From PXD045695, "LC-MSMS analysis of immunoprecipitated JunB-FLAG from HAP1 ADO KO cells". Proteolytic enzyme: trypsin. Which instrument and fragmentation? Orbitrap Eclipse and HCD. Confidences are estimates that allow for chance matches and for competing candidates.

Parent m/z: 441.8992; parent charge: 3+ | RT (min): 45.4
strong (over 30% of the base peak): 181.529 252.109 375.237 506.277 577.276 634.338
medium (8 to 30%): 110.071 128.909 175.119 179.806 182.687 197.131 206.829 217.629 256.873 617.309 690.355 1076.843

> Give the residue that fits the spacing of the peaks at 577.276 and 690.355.
Gap 113.079: leucine or isoleucine (L/I), residue mass 113.084.

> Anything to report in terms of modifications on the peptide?
None to report.

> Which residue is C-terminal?
Residue: arginine (R).

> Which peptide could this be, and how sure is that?
HNPLDIQMLSR
Certainty: near certain, 99%

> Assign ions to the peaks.
252.109 b2 | 577.276 b5 | 506.277 y4 | 375.237 y3 | 634.338 y5 | 690.355 b6 | 617.309 y5-NH3 | 175.119 y1 | 110.071 immonium H

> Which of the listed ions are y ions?
y1, y3, y4 and y5.

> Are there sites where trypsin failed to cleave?
Zero missed sites.

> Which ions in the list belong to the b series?
b2, b5 and b6.